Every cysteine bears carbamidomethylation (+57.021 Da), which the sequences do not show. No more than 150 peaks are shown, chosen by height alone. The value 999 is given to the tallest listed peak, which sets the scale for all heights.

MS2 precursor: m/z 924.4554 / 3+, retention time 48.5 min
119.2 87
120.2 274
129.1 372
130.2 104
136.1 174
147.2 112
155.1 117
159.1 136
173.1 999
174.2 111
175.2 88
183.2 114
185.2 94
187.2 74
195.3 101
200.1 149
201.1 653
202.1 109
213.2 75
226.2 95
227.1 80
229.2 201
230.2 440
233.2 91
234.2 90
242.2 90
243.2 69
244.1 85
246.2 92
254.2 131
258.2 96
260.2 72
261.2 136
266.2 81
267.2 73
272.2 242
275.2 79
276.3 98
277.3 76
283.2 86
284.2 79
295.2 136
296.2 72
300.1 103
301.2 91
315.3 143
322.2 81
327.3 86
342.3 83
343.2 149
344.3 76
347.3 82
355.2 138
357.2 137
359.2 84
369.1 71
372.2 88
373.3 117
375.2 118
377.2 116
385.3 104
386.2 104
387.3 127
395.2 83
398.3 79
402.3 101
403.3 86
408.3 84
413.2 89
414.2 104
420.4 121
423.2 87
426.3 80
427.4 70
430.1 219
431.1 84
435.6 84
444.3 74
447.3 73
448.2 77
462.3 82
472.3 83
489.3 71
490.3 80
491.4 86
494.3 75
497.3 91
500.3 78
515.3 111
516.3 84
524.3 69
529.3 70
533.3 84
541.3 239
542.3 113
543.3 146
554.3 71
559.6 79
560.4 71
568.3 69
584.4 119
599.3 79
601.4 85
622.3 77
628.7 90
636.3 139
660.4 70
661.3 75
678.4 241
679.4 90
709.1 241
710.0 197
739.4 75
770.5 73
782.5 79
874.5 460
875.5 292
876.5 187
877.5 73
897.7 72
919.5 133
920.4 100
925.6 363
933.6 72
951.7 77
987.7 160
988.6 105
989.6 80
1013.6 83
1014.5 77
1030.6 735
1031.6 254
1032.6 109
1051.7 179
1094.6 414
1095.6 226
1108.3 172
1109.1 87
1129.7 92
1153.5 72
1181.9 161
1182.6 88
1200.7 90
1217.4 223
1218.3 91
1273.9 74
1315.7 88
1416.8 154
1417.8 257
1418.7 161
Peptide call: TVATAQFFITGAFPGCDIPVHHQEK (90%)
Formula: C126H187N33O36S
Precursor error: -3.4 ppm
Intensity explained: 29%
Bond coverage: 12 of 24
Organism: Escherichia coli
Precursor neutral mass: 2770.344 Da
Stretches of unproven order: T1-V2, Q6-A12, P14-D17, P19-V20, H22-Q23
Marked peaks: a2 = 173.1; b2 = 201.1; y7 = 874.5; y1-18 = 129.1; y7 13C = 875.5; imm(F) = 120.2; b3 = 272.2; y12^2 = 709.1; y5 = 678.4; y4 = 541.3; y8 = 987.7; b3-18 = 254.2; y3-17 = 387.3; b4 = 373.3; b2-18 = 183.2; y4 13C = 542.3; y1 = 147.2; y8 13C = 988.6; y3-18 = 386.2; y2 = 276.3; y2-18 = 258.2; y5 13C = 679.4; y13^2 = 782.5; y5-17 = 661.3; y8^2 = 494.3; b5 = 444.3; b6-18 = 554.3; y4-17 = 524.3

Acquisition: The biological source of the sample is Escherichia coli. Proteins were subjected to digestion with trypsin. These are HCD spectra acquired on Orbitrap Fusion Lumos. MS2 resolution: low (0.5 m/z tolerance).